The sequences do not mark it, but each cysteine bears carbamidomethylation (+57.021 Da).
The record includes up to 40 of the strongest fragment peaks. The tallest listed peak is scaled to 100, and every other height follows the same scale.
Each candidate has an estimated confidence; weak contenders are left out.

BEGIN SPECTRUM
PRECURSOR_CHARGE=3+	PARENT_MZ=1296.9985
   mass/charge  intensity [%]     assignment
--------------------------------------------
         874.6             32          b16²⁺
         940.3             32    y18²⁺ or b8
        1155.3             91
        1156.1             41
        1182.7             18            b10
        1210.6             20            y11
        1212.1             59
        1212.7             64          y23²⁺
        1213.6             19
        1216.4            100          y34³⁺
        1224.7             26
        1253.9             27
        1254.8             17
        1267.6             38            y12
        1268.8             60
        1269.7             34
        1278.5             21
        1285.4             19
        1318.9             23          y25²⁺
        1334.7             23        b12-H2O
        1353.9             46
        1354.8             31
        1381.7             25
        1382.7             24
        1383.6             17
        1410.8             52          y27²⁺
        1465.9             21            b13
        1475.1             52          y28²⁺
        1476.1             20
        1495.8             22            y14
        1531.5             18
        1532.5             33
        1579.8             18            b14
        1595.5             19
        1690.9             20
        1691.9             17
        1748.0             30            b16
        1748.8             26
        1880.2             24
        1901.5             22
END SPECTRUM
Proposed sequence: ELPDEDKIELAVINPAYVMGPVIN(+0.98)GSMSTSSEVVKR
Confidence: 35%
Precursor neutral mass: 3887.974 Da

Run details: The sample was prepared from Magallana gigas. Sample details: material: gill mitochondria; extract: phosphoprotein-enriched mitochondrial proteins. The enzyme used for digestion was trypsin. Expect fragment mass errors of up to 0.5 m/z.